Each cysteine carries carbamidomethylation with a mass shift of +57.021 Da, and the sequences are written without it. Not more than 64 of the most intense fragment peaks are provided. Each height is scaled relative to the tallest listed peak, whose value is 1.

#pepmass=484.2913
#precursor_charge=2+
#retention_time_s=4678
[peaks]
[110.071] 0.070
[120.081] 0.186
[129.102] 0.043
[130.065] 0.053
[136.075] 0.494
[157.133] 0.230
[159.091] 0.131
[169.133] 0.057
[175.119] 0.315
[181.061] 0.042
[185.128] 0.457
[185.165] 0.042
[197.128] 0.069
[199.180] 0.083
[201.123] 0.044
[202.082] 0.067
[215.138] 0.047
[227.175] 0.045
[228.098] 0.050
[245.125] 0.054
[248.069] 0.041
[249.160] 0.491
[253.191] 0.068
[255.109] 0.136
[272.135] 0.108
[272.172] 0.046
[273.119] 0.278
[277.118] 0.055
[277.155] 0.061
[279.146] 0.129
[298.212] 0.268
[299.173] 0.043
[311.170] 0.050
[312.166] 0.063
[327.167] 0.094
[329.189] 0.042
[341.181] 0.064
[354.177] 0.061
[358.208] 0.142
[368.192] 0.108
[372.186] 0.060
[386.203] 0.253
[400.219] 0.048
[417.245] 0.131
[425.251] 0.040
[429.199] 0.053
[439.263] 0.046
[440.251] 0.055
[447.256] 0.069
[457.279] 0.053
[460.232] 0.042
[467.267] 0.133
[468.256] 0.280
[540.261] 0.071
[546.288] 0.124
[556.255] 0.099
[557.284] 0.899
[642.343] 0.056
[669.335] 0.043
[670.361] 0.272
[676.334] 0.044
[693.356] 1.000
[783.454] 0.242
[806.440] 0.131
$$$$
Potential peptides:
1. ALLIPMGPR: firm, 99%
Modified residues: none
Calculated mass: 966.5685 Da
Fragment annotation: 175.12: y1 | 272.17: y2 | 329.19: y3 | 460.23: y4 | 557.28: y5 | 279.15: y5(2+) | 783.45: y7 | 185.13: b2 | 298.21: b3 | 312.17: y3-NH3 | 540.26: y5-NH3 | 157.13: a2
Apparently also in the isolation window: YIFELER [z=2] - 277.16: b2 | 417.25: y3 | 546.29: y4 | 693.36: y5 | 806.44: y6

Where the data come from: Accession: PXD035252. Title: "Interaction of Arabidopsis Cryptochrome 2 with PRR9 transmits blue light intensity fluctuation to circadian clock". The sample originates from Arabidopsis thaliana. The sample: genotype: PRR9:PRR9-GFP transgenic; material: seedlings; treatment: blue light 40 µmol m-2 s-1; time: 5 h blue light from ZT0 (ZT5); medium: MS medium with 3% sucrose; extract: GFP-Trap immunoprecipitation of PRR9-GFP, on-bead trypsin digest. Digested with trypsin. Mass spectrometer Orbitrap Fusion Lumos, fragmentation HCD.